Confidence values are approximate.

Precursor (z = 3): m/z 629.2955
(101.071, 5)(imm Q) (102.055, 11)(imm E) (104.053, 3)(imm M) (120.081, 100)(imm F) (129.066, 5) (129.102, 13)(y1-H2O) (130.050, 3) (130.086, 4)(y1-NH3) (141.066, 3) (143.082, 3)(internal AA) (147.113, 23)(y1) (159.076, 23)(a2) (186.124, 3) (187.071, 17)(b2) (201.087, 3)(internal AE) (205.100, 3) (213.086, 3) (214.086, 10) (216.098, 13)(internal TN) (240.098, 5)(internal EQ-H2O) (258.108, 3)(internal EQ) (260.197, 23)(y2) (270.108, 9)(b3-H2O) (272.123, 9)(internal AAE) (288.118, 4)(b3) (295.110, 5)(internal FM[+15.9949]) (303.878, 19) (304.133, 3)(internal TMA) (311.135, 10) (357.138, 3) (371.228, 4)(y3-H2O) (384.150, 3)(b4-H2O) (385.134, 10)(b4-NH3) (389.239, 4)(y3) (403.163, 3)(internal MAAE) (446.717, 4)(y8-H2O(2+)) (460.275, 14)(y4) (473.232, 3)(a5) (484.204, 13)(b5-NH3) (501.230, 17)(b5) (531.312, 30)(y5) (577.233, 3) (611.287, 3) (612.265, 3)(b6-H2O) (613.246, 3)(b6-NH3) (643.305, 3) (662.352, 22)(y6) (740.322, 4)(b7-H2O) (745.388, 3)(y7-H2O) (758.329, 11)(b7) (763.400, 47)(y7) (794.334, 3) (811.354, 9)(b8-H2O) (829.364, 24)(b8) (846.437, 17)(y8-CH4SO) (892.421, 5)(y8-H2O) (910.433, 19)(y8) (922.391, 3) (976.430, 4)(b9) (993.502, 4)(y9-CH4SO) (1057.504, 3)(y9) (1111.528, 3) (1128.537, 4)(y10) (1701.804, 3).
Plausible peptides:
* N[+0.9840]ATNVEQAFM[+15.9949]TMAAEIK	secure
Calculated mass: 1884.8598 Da
Error: +2.6 ppm
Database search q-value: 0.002
Neutral mass: 1884.865 Da
Order not fixed by the main ion series: N1-A2, N4-V5, E6-Q7

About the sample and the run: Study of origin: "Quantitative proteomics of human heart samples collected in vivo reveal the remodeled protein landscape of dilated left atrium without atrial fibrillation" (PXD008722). Organism of origin: Homo sapiens. Sample conditions: material: right atrium biopsy; clinical group: mitral valve regurgitation; fraction: 9. The digesting enzyme was trypsin. Fragment spectra were generated by HCD and measured on Q Exactive.